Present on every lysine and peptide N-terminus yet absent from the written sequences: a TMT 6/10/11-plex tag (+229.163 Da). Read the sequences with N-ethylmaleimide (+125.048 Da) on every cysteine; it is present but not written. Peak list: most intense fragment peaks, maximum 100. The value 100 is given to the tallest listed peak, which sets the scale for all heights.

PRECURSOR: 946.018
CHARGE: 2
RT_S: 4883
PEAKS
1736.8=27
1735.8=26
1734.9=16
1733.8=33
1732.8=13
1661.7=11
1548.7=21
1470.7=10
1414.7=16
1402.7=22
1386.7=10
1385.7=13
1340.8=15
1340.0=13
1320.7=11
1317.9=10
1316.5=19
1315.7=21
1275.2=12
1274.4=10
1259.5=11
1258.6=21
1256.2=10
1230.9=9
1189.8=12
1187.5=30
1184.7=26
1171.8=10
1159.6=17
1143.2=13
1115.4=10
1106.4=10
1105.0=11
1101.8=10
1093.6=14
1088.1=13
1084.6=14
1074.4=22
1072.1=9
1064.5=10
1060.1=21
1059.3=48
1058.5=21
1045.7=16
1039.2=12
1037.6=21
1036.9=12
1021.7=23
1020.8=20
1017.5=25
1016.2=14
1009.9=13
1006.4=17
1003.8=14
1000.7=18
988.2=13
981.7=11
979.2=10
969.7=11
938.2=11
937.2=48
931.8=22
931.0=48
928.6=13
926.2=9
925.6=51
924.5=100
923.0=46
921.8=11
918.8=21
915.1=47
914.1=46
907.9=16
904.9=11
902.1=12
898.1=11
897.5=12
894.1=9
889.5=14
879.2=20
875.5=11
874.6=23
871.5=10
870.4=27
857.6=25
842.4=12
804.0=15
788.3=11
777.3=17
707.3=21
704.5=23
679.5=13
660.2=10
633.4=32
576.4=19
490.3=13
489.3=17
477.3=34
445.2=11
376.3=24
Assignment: TGGMMYFGLAGVTK (high, 99%)
Mods: only the fixed ones
Calculated monoisotopic mass: 1890.0149 Da
Cleavages seen: 9 of 13
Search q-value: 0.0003
From protein: Disco-interacting protein 2 homolog B (Dip2b, Q3UH60)
Position in protein: 756-769
Organism: Mus musculus
Residues whose order the peaks leave open: T1-G3, G11-V12
Annotated peaks: 376.3: y1, 445.2: b3, 477.3: y2, 576.4: y3 or b4, 633.4: y4, 704.5: y5, 707.3: b5, 842.4: a6, 870.4: b6, 871.5: b6 iso1, 874.6: y7, 875.5: y7 iso1, 937.2: p-18^2, 1017.5: b7, 1021.7: y8, 1074.4: b8, 1184.7: y9, 1187.5: b9, 1258.6: b10, 1259.5: b10 iso1, 1315.7: b11 or y10, 1414.7: b12

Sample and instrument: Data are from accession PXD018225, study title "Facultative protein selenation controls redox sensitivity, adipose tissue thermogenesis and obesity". Organism of origin: Mus musculus. Protease: trypsin. Spectra were acquired by CID fragmentation; the instrument was LTQ Orbitrap Velos. Fragment m/z values are accurate only to about 0.5.